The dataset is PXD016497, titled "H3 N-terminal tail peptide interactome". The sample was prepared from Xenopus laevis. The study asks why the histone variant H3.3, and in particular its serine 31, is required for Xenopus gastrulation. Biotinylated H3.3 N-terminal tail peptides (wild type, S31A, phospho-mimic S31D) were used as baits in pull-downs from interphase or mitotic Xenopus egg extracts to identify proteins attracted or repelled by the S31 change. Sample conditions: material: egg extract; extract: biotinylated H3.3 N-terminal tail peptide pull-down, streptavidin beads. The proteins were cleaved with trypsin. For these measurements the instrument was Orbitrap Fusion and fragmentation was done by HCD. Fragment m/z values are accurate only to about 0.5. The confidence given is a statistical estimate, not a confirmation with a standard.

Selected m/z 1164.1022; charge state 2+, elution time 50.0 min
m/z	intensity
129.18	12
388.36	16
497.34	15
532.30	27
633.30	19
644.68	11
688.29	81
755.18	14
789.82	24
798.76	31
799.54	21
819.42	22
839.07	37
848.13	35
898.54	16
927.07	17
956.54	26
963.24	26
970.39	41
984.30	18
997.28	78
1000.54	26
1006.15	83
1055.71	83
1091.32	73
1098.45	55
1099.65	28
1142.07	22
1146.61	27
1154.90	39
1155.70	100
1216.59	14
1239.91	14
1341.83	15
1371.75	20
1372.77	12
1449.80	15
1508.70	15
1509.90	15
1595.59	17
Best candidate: (ac)-SGQSITDRITAAQHSVTGSAVAK
How sure: 99%
Modifications: acetylation on the N-terminus
Calculated mass: 2326.1877 Da
Error: +0.9 ppm
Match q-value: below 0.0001
What each peak is: 129.18 (y(1)-H2O), 388.36 (y(4)), 497.34 (b(5)-H2O), 532.30 (y(6)), 633.30 (y(7)), 755.18 (b(14)++), 798.76 (y(16)++ or b(15)++), 819.42 (y(9)), 848.13 (b(16)++), 927.07 (b(18)++), 956.54 (y(10)), 970.39 (b(19)++), 1000.54 (b(9)), 1006.15 (b(20)++), 1055.71 (b(21)++), 1091.32 (b(22)++), 1154.90 (precursor-H2O++), 1371.75 (b(13)), 1372.77 (b(13) isotope), 1508.70 (b(14)), 1509.90 (b(14) isotope)